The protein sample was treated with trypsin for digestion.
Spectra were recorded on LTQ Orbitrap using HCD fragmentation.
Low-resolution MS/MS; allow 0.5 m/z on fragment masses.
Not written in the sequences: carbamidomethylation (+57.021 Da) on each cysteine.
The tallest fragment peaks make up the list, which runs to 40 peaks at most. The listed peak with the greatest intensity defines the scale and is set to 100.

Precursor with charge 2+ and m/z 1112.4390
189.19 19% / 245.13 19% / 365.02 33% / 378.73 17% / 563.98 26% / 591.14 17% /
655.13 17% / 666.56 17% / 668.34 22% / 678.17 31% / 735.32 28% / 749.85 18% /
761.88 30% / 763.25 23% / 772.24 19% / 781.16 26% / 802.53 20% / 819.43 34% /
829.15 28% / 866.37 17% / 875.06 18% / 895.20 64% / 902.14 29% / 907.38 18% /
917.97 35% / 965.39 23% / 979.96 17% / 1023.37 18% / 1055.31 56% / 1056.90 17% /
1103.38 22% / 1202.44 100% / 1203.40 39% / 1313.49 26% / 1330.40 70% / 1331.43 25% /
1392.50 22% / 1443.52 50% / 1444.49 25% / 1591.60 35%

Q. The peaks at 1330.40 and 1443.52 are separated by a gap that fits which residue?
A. The spacing of 113.12 matches leucine or isoleucine (L/I), whose residue mass is 113.08.

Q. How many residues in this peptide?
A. Number of residues: 18.

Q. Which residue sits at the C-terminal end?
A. Arginine, R.

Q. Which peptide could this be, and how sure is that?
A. TSIDCGFLQFCCGNCDNR
Estimated probability: 99%

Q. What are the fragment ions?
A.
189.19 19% b2 / 245.13 19% ? / 365.02 33% ? / 378.73 17% ? / 563.98 26% y4 / 591.14 17% ? /
655.13 17% ? / 666.56 17% ? / 668.34 22% ? / 678.17 31% y5 / 735.32 28% y6 / 749.85 18% ? /
761.88 30% ? / 763.25 23% b7-H2O / 772.24 19% ? / 781.16 26% b7 / 802.53 20% ? / 819.43 34% ? /
829.15 28% ? / 866.37 17% a8 / 875.06 18% ? / 895.20 64% y7 / 902.14 29% ? / 907.38 18% ? /
917.97 35% ? / 965.39 23% ? / 979.96 17% ? / 1023.37 18% ? / 1055.31 56% y8 / 1056.90 17% ? /
1103.38 22% precursor-H2O++ / 1202.44 100% y9 / 1203.40 39% y9 13C / 1313.49 26% y10-NH3 / 1330.40 70% y10 / 1331.43 25% y10 13C /
1392.50 22% ? / 1443.52 50% y11 / 1444.49 25% y11 13C / 1591.60 35% ?

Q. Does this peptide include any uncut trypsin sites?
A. None were missed.

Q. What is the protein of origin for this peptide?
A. Protein shisa-5 (shisa10.1, Q1LXB2), residues 37 to 54.

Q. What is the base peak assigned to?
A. m/z 1202.44, ion y9, the last 9 residues (FCCGNCDNR), charge 1+.